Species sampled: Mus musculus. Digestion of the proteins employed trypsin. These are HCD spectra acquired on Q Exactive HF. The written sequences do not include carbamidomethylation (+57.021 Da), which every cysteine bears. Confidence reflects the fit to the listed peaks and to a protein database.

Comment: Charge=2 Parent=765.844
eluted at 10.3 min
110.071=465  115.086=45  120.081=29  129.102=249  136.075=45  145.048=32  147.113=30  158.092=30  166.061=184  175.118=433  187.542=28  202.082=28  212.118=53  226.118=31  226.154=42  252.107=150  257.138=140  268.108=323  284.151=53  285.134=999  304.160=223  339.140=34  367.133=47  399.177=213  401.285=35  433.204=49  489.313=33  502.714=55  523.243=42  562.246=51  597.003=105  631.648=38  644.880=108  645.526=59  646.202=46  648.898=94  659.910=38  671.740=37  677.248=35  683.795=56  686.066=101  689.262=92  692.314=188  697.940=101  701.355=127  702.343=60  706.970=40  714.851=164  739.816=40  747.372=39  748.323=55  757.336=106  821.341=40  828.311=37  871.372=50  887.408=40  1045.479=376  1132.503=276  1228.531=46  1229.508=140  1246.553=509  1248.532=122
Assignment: FHNSPKEEEEER
Posterior probability: 99%
Alternative assignments: -
Modifications: none
Theoretical neutral mass: 1529.6746 Da
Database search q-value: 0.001
Protein match: NACHT, LRR and PYD domains-containing protein 3 (Nlrp3, Q8R4B8)
Residues: 682-693
Taxon: Mus musculus
Specificity: one end was not made by the enzyme
Order taken from the database: P5-E8
Fragment ions: 175.12 (y1); 304.16 (y2); 433.20 (y3); 562.25 (y4); 1045.48 (y8); 523.24 (y8^2); 1132.50 (y9); 1246.55 (y10); 692.31 (y11^2); 285.13 (b2); 399.18 (b3); 158.09 (y1-NH3); 1228.53 (y10-H2O); 683.80 (y11-NH3^2); 257.14 (a2); 757.34 (prec-NH3^2); 202.08 (int. NS); 226.15 (int. PK); 252.11 (int. HN); 339.14 (int. HNS); 110.07 (imm H); 120.08 (imm F)